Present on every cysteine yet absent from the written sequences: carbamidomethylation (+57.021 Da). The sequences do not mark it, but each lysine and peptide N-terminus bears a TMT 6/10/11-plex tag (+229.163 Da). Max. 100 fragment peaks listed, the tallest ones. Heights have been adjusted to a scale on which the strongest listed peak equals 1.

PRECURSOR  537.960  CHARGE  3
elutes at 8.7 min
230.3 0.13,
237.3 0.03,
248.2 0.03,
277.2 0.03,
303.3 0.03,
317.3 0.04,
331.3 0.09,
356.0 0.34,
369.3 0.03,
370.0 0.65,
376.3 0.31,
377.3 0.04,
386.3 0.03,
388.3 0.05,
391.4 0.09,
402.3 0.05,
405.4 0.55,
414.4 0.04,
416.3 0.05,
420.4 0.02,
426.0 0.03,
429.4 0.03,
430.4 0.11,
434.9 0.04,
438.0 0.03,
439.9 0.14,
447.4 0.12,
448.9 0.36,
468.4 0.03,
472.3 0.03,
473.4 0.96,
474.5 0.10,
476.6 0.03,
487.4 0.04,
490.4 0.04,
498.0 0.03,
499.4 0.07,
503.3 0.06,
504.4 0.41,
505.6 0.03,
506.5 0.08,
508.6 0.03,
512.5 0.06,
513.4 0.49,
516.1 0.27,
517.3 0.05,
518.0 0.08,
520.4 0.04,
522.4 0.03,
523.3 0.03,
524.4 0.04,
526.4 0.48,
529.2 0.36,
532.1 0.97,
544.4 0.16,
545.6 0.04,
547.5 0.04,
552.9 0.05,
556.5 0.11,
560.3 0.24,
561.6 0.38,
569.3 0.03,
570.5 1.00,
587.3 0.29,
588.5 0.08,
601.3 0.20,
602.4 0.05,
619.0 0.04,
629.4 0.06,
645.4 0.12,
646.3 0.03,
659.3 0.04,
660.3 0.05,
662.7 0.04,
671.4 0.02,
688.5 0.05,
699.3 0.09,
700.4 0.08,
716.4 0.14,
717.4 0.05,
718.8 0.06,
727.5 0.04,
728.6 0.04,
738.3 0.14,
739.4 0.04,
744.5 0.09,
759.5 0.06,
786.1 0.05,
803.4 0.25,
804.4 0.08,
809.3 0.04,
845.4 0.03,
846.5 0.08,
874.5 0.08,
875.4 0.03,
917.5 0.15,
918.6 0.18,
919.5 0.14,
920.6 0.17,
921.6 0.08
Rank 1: AGWGHASENPK
Conf.: secure
Molecular formula: C66[13C]8H112N18[15N]2O20 | Theoretical neutral mass: 1610.8571 Da | Explained intensity: 56% | Bond coverage: 8 of 10 | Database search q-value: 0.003 | Termini: one end was not made by the enzyme | Stretches of unproven order: A1-W3
Matched peaks: b5++ = 370.0, y1 = 376.3, y1 isotope = 377.3, b6++ = 405.4, b7-H2O++ = 439.9, b7++ = 448.9, y2 = 473.4, y2 isotope = 474.5, b8-H2O++ = 504.4, b8++ = 513.4, prec-H2O+++ = 532.1, b3 = 544.4, b9++ = 570.5, y3 = 587.3, y3 isotope = 588.5, b4 = 601.3, b4 isotope = 602.4, y4-NH3 = 699.3, y4 = 716.4, y4 isotope = 717.4, b5 = 738.3, b5 isotope = 739.4, y5 = 803.4, y5 isotope = 804.4, y6 = 874.5, y6 isotope = 875.4

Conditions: The analysed material came from Homo sapiens. Experimental condition: material: cells (streptavidin-enriched proximity-labeled proteins); genotype: doxycycline-inducible AT1R-APEX overexpression; extract: biotin-streptavidin enrichment; method: TMT multiplexed labeling, Orbitrap. Enzymatic digestion was performed using trypsin. Fragmentation used: CID. Fragment m/z values are accurate only to about 0.5.